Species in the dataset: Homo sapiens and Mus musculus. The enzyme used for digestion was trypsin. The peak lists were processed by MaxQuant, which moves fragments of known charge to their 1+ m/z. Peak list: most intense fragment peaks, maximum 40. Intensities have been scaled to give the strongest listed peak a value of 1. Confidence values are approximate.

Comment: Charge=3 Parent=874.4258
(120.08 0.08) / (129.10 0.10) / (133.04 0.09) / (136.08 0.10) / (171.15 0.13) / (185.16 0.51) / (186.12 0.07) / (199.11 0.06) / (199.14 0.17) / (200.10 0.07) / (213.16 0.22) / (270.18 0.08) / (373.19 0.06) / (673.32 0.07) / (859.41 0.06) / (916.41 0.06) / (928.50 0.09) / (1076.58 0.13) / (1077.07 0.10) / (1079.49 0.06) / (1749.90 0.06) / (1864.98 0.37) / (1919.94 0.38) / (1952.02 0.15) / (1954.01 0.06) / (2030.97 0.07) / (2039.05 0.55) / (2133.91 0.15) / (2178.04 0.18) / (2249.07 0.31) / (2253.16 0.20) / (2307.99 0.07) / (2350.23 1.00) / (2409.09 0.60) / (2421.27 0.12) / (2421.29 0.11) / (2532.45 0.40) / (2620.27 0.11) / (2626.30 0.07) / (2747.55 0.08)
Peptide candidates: not identified